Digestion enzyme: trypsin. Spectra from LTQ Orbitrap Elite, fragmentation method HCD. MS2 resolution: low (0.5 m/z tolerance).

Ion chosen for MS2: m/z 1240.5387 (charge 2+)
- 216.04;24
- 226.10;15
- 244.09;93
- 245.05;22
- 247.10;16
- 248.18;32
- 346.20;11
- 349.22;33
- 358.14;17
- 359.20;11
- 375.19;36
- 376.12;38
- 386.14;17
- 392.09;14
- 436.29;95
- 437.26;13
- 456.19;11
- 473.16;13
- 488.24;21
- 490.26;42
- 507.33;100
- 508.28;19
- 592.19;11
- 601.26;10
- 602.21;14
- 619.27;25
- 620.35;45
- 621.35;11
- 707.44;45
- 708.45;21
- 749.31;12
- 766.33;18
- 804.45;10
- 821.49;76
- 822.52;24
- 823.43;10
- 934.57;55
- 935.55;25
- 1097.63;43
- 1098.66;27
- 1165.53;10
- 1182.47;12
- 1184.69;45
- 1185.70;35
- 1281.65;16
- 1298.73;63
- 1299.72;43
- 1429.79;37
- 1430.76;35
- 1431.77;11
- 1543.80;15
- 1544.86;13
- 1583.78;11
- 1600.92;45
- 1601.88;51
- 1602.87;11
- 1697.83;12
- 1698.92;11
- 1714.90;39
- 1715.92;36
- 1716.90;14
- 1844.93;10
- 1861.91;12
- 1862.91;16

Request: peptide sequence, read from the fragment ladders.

Since the precursor at m/z 1240.5387 has charge 2+, its neutral mass is 2479.063 Da.

y series, reading in from the C-terminus, initial value water plus a proton (19.018):
y2 248.18: +229.16 = maybe D + N, or K/Q + T; order not shown
y3 349.22: +101.04 = T
y4 436.29: +87.07 = S
y5 507.33: +71.04 = A
y6 620.35: +113.02 = L/I
y7 707.44: +87.09 = S
y8 821.49: +114.05 = N
y9 934.57: +113.08 = L/I
y10 1097.63: +163.06 = Y
y11 1184.69: +87.06 = S
y12 1298.73: +114.04 = N
y13 1429.79: +131.06 = M
y14 1543.80: +114.01 = N
y15 1600.92: +57.12 = G
y16 1714.90: +113.98 = N
y17 1861.91: +147.01 = F
Remainder from the last y ion to MH+: 618.16 = a gap (residues unknown)

Reading from the N-terminal end, the b series starts at a proton (1.007):
b2 244.09: +243.08 = maybe D + K/Q, or E + N, or G + W, or R + S; order not shown
b3 375.19: +131.10 = M
b4 490.26: +115.07 = D
b5 619.27: +129.01 = E
b6 766.33: +147.06 = F
b? 1182.47: +416.14 = a gap (residues unknown)

Combined: [gap 243.08]MDEFNGNMNSYLNSLAST[gap 229.16]. These steps give only the mass of each gap. Read L as L or I.

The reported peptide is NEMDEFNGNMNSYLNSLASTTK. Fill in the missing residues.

243.08: NE, 243.086 by calculation
229.16: TK, 229.143 by calculation
Total: 2479.063 Da calculated, 2479.063 Da from the precursor.

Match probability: 0.99
Peak identities: 216.04 (a(2)), 226.10 (b(2)-H2O), 244.09 (b(2)), 248.18 (y(2)), 349.22 (y(3)), 358.14 (b(3)-NH3), 375.19 (b(3)), 436.29 (y(4)), 437.26 (y(4) isotope), 473.16 (b(4)-NH3), 490.26 (b(4)), 507.33 (y(5)), 508.28 (y(5) isotope), 601.26 (b(5)-H2O), 602.21 (b(5)-NH3), 619.27 (b(5)), 620.35 (y(6)), 621.35 (y(6) isotope), 707.44 (y(7)), 708.45 (y(7) isotope), 749.31 (b(6)-NH3), 766.33 (b(6)), 804.45 (y(8)-NH3), 821.49 (y(8)), 822.52 (y(8) isotope), 934.57 (y(9)), 935.55 (y(9) isotope), 1097.63 (y(10)), 1098.66 (y(10) isotope), 1165.53 (b(10)-NH3), 1182.47 (b(10)), 1184.69 (y(11)), 1185.70 (y(11) isotope), 1281.65 (y(12)-NH3), 1298.73 (y(12)), 1299.72 (y(12) isotope), 1429.79 (y(13)), 1430.76 (y(13) isotope), 1543.80 (y(14)), 1544.86 (y(14) isotope), 1583.78 (y(15)-NH3), 1600.92 (y(15)), 1601.88 (y(15) isotope), 1697.83 (y(16)-NH3), 1698.92 (y(16)-NH3 isotope), 1714.90 (y(16)), 1715.92 (y(16) isotope), 1844.93 (y(17)-NH3), 1861.91 (y(17)), 1862.91 (y(17) isotope)